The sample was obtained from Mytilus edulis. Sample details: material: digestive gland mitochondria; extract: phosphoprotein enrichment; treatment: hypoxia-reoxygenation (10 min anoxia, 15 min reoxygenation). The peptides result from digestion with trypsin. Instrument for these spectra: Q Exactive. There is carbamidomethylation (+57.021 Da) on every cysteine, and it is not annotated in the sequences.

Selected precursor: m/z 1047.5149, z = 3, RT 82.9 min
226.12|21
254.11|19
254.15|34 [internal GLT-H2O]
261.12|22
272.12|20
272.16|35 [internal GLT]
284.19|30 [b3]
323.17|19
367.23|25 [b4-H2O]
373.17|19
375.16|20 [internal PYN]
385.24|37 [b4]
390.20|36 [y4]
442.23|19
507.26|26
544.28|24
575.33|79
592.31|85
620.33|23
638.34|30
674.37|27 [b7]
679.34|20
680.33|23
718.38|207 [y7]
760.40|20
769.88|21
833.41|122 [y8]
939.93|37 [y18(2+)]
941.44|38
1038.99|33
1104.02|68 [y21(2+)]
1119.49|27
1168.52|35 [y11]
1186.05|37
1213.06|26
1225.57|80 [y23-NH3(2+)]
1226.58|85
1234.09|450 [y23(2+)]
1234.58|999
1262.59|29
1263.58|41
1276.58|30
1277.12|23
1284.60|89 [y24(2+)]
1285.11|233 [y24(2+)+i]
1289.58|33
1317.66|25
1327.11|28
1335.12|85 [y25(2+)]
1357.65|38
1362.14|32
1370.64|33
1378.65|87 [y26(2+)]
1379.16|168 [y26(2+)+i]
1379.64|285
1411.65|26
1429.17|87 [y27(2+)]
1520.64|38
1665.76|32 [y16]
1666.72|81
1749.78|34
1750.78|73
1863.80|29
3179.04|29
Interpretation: IGLTSTTPYNTLGRPQGSQGYDDNTISAGR
Probability correct: 0.90
Modified residues: none
Formula: C132H210N40O49
Error: +1.9 ppm
Bonds covered: 12 of 29
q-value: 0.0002
Residues whose order the peaks leave open: I1-L3, P8-Y9, N10-L12, G13-R14, P15-Q19, G20-D22, N24-I26, S27-R30